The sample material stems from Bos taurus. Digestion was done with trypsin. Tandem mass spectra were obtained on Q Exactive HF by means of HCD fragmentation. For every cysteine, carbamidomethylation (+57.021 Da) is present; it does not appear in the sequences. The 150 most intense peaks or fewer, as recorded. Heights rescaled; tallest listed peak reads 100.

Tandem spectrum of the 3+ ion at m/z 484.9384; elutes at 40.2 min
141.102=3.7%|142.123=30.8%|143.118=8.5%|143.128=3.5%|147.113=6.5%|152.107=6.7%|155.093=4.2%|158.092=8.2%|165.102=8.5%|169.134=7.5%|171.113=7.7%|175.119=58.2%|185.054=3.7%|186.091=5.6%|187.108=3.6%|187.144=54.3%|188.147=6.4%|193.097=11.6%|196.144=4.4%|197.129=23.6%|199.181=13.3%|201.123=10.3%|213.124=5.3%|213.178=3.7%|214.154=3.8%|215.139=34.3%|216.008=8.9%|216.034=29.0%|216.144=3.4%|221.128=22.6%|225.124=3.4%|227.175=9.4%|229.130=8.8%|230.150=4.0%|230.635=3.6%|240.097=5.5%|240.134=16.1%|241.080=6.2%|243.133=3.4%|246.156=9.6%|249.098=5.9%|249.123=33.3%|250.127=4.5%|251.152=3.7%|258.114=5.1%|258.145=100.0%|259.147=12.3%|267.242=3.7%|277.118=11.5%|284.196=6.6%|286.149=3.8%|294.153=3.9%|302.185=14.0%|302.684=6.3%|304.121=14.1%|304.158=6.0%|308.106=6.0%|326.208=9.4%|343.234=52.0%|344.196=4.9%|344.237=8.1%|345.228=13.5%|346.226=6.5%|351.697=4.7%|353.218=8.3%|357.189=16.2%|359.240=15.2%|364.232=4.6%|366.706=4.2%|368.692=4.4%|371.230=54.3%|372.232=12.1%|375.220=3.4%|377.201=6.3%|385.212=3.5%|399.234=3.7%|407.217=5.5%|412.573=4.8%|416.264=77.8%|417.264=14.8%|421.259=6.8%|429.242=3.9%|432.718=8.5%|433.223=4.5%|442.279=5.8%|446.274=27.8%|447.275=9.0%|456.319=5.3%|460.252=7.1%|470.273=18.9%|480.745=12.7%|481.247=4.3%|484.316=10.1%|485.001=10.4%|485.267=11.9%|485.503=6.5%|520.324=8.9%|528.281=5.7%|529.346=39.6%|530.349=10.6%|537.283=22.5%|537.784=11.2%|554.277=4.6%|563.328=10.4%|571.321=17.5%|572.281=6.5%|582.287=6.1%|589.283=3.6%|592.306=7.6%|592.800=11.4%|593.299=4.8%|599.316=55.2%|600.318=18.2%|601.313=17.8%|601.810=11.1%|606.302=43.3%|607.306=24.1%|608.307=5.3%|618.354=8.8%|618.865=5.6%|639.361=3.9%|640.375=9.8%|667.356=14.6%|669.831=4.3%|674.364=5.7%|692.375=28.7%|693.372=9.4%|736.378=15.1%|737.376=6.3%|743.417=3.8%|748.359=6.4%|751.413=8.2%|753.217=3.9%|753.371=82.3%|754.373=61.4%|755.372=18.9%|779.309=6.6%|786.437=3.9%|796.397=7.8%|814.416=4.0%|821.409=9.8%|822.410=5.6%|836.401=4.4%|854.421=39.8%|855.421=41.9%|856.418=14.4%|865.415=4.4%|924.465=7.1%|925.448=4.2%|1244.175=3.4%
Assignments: 175.119 [y1] | 246.156 [y2] | 359.240 [y3] | 416.264 [y4] | 529.346 [y5] | 786.437 [y7] | 227.175 [b2] | 364.232 [b3] | 421.259 [b4] | 520.324 [b5] | 667.356 [b6] | 796.397 [b7] | 924.465 [b8] | 158.092 [y1-NH3] | 229.130 [y2-NH3] | 399.234 [y4-NH3] | 640.375 [y6-NH3] | 385.212 [y7-NH3++] | 346.226 [b3-H2O] | 199.181 [a2] | 639.361 [a6] | 417.264 [y4 isotope] | 530.349 [y5 isotope]
Putative IDs: {"LLHGVM[+15.9949]EQLGIAR": 0.99}
PTMs: oxidation on M6 | Precursor mass error: +1.0 ppm | Cleavages seen: 11 of 12 | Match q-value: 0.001 | Taxon: Bos taurus | Observed mass: 1451.793 Da | Order taken from the database: none